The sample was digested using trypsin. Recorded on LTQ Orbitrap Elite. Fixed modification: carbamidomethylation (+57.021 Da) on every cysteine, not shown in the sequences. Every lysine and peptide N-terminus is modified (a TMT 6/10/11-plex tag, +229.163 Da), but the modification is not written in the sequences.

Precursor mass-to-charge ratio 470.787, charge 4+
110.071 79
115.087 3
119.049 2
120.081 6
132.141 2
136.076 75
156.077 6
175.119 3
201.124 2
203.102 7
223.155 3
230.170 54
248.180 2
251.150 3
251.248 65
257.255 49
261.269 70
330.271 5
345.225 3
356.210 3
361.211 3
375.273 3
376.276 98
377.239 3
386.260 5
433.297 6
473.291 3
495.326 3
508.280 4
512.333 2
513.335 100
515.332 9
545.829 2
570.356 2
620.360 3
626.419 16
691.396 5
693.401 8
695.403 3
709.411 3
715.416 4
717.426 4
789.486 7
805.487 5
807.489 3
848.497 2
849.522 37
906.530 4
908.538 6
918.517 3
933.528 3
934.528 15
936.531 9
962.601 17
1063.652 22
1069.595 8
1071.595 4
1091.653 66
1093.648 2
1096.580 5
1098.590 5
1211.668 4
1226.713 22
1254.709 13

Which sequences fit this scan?
FKDLEYLHK 0.99

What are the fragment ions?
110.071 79 imm H
115.087 3 unassigned
119.049 2 unassigned
120.081 6 imm F
132.141 2 unassigned
136.076 75 imm Y
156.077 6 unassigned
175.119 3 unassigned
201.124 2 unassigned
203.102 7 unassigned
223.155 3 int(LH-CO)
230.170 54 tag ion
248.180 2 unassigned
251.150 3 int(LH)
251.248 65 unassigned
257.255 49 unassigned
261.269 70 unassigned
330.271 5 unassigned
345.225 3 unassigned
356.210 3 unassigned
361.211 3 unassigned
375.273 3 unassigned
376.276 98 y1
377.239 3 b1
386.260 5 unassigned
433.297 6 unassigned
473.291 3 b4-NH3++
495.326 3 y2-H2O
508.280 4 unassigned
512.333 2 unassigned
513.335 100 y2
515.332 9 unassigned
545.829 2 unassigned
570.356 2 unassigned
620.360 3 unassigned
626.419 16 y3
691.396 5 unassigned
693.401 8 unassigned
695.403 3 unassigned
709.411 3 unassigned
715.416 4 int(KDLE)
717.426 4 unassigned
789.486 7 y4
805.487 5 unassigned
807.489 3 unassigned
848.497 2 unassigned
849.522 37 b3
906.530 4 unassigned
908.538 6 unassigned
918.517 3 y5
933.528 3 unassigned
934.528 15 unassigned
936.531 9 unassigned
962.601 17 b4
1063.652 22 a5
1069.595 8 unassigned
1071.595 4 unassigned
1091.653 66 b5
1093.648 2 unassigned
1096.580 5 unassigned
1098.590 5 unassigned
1211.668 4 unassigned
1226.713 22 a6
1254.709 13 b6

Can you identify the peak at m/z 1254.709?
Identity of m/z 1254.709: b6 - the first 6 residues (FKDLEY), charge 1+.

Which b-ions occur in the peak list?
b1, b3, b4, b5 and b6.